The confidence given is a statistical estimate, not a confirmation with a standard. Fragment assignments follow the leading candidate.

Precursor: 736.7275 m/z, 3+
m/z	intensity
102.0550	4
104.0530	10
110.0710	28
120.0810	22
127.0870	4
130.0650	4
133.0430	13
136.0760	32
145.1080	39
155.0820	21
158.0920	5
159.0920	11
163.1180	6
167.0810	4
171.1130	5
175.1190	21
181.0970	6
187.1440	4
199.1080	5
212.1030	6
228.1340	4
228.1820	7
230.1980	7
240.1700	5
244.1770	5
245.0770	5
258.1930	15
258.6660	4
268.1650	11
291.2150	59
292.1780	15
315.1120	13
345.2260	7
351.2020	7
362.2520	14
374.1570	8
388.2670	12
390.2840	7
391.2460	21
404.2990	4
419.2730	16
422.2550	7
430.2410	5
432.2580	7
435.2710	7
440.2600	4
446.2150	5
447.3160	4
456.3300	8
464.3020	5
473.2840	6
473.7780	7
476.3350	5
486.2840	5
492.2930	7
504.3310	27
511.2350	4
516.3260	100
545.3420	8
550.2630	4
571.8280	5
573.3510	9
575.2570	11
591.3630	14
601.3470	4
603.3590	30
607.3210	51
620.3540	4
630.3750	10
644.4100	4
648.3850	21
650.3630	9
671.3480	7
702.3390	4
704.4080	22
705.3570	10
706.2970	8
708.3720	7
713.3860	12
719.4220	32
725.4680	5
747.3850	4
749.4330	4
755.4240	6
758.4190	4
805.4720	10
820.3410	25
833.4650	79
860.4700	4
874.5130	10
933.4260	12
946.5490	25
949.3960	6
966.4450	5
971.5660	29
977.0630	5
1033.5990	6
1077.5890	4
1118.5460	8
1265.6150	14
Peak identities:
ion	m/z
imm(M)	104.0530
imm(F)	120.0810
PG-CO internal	127.0870
imm(C(cam))	133.0430
cleaved tag	145.1080
PG internal	155.0820
GL internal	171.1130
NI internal	228.1340
y4++	258.6660
PGL internal	268.1650
y1+	291.2150
b1+	292.1780
C[Carbamidomethyl]PG internal	315.1120
y2-NH3+	345.2260
y2+	362.2520
b2+	391.2460
y3+	419.2730
a3+	476.3350
y9++	486.2840
b3+	504.3310
y4+	516.3260
b4-H2O+	573.3510
b4+	591.3630
y5+	603.3590
b5-H2O+	630.3750
b5+	648.3850
y6+	704.4080
b6+	719.4220
a7+	805.4720
b7+	833.4650
y8+	874.5130
b8+	946.5490
y9+	971.5660
b9+	1077.5890
Peptide candidates:
#1 [iTRAQ4plex]-FVLSGANIMC[Carbamidomethyl]PGLTSPGAK[iTRAQ4plex]	firm
Elemental formula: C92[13C]6H162N24[15N]2O27S2; Backbone bonds with an ion: 17 of 18; Neutral mass: 2207.161 Da; Residues whose order the peaks leave open: G12-L13

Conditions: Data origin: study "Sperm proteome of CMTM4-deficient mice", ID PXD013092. Derived from Mus musculus. The sample: material: sperm; itraq mix: Cmtm4 knockout and wild type. The peptides come from proteins digested with trypsin. The instrument was Q Exactive.